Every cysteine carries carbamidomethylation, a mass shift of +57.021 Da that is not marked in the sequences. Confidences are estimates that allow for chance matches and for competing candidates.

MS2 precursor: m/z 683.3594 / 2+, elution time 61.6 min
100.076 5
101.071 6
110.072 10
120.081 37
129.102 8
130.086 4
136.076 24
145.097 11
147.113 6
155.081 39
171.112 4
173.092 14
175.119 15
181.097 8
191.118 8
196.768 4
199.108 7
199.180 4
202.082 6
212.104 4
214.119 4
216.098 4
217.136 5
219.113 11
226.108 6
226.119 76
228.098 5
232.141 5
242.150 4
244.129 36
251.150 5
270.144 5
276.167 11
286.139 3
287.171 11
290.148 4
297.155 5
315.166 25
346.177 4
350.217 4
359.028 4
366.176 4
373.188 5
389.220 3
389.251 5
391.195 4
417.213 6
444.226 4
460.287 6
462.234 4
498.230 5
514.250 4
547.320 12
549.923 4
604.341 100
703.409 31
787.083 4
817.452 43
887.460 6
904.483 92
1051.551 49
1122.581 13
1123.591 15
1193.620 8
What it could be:
1) ATAAFSNVGSAITR: high
Molecular formula: C58H96N18O20 | Monoisotopic mass: 1364.7048 Da | Precursor mass error: -0.4 ppm | Cleavages seen: 12 of 13 | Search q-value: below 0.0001 | Stretches of unproven order: A1-T2
Peak annotations:
  120.081 immonium F
  145.097 a2
  155.081 b2-H2O
  173.092 b2
  175.119 y1
  191.118 AF-CO internal
  202.082 SN internal
  214.119 NV internal
  216.098 GSA internal
  219.113 AF internal
  226.119 b3-H2O
  244.129 b3
  276.167 y2
  287.171 a4
  290.148 AAF internal
  297.155 b4-H2O
  315.166 b4
  389.251 y3
  391.195 TAAF internal
  444.226 b5-H2O
  460.287 y4
  462.234 b5
  547.320 y5
  604.341 y6
  703.409 y7
  817.452 y8
  887.460 y9-NH3
  904.483 y9
  1051.551 y10
  1122.581 y11
  1123.591 y11 M+1
  1193.620 y12

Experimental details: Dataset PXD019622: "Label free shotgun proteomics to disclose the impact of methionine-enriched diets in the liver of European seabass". The biological material was derived from Dicentrarchus labrax. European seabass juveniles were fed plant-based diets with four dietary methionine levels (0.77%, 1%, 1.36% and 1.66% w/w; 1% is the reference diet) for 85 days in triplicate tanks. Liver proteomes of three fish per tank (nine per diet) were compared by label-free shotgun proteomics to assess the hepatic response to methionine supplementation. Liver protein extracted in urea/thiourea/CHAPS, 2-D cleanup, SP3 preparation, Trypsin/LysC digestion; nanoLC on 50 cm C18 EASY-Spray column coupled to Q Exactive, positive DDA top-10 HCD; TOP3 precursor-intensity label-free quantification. For digestion, trypsin was used. Note that the instrument was Q Exactive.